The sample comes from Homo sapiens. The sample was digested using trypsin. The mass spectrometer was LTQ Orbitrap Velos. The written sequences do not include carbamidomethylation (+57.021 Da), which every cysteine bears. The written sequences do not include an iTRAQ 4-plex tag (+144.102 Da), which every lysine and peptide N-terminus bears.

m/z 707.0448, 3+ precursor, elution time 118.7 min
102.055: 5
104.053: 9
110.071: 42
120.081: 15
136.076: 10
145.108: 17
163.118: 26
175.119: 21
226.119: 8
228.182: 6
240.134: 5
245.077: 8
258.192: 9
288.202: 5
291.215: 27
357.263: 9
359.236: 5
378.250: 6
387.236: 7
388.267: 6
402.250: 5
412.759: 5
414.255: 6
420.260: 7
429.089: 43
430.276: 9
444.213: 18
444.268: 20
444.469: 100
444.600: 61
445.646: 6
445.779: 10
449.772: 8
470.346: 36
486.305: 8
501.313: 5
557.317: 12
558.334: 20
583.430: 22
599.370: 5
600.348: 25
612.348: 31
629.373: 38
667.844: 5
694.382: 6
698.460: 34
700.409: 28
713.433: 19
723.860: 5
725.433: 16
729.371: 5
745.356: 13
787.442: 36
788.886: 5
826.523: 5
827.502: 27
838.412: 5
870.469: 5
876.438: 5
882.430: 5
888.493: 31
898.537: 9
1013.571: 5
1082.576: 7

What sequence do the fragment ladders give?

Charge 3+ and m/z 707.0448 put the neutral mass of the precursor at 2118.113 Da.

Reading the y ions from the C-terminus, with water plus a proton (19.018) as the start:
y1 175.119: +156.101 = R
y2 288.202: +113.083 = L/I
y3 359.236: +71.034 = A
y4 430.276: +71.040 = A
y5 558.334: +128.058 = Q
y6 629.373: +71.039 = A
y7 700.409: +71.036 = A
y8 787.442: +87.033 = S
y9 888.493: +101.051 = T
The last y ion falls 1230.63 short of MH+, which corresponds to an unresolved gap

b series | from N-terminus | start H+ (1.007):
b1 258.192: +257.185 = L/I with the terminal +144.10
b2 357.263: +99.071 = V
b3 470.346: +113.083 = L/I
b4 583.430: +113.084 = L/I
b5 698.460: +115.030 = D
b6 827.502: +129.042 = E
b7 898.537: +71.035 = A
b8 1013.571: +115.034 = D

The complement of y 888.493 lies 218.06 from b 1013.571: a gap that fits A + M(+15.99), or M + S (order open)

Reading, N- to C-terminus: LVLLDEAD{218.06}TSAAQAALR (unresolved stretches are given as masses). Mass does not tell L from I, so L stands for either.

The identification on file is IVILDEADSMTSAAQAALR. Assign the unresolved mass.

SM weighs 218.073, for the gap of 218.06.
Whole peptide: calculated 2118.111 Da, measured 2118.113.

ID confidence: 99%
Assignments:
629.373 → y6
787.442 → y8
470.346 → b3
698.460 → b5
888.493 → y9
612.348 → y6-NH3
700.409 → y7
827.502 → b6
583.430 → b4
175.119 → y1
558.334 → y5
145.108 → whole tag
104.053 → immonium M
898.537 → b7
258.192 → b1
430.276 → y4
357.263 → b2
1082.576 → b9-H2O
288.202 → y2
102.055 → immonium E
870.469 → y9-H2O
359.236 → y3
1013.571 → b8